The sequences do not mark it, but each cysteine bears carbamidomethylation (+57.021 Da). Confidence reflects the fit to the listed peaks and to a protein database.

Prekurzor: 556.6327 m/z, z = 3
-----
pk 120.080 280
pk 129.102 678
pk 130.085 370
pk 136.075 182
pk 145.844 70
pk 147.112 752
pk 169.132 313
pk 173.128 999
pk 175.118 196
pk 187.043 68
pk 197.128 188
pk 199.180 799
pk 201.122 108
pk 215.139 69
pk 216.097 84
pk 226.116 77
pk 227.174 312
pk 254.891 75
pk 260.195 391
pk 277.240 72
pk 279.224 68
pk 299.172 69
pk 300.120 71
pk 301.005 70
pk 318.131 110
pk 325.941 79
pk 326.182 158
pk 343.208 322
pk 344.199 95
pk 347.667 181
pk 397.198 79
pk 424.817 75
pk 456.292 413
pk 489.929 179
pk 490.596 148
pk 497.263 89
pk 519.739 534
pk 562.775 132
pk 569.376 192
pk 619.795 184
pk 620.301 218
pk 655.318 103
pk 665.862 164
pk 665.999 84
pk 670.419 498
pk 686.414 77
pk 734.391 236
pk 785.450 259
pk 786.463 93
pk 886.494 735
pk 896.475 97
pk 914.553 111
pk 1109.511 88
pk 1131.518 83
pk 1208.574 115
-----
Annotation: 147.112 y1+, 260.195 y2+, 665.862 y12++, 734.391 y13++, 489.929 y13+++, 201.122 b2+, 497.263 b9++, 562.775 b10++, 619.795 b11++, 655.318 b12++, 129.102 y1-H2O+, 130.085 y1-NH3+, 173.128 a2+, 620.301 b11++ isotope
Likeliest peptide: TVHGLRDDVMNAVLK [secure]
Formula: C71H122N22O22S | Precursor error: -3.7 ppm | Bonds covered: 8 of 14 | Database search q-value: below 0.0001 | Protein: Glycine--tRNA ligase beta subunit (glyS, A0A0K2GG37) | Position in protein: 579-593 | Stretches of unproven order: T1-V2, G4-V9

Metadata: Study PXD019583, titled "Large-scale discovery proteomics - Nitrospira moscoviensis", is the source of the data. In terms of species, the sample is from Nitrospira moscoviensis. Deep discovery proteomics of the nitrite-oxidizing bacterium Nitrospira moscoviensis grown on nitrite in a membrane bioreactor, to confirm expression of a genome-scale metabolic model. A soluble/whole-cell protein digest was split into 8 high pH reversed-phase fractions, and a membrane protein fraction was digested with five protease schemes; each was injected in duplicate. Conditions of this sample: run type: fraction series; strain: M-1; genome: NZ_CP011801.1; material: cells; medium: NOB mineral salts medium with nitrite; setting: membrane bioreactor, steady state; extract: soluble protein fraction, high pH reversed-phase fractionated; fraction: high pH fraction 8. The proteins were cleaved with trypsin. The instrument used was Q Exactive.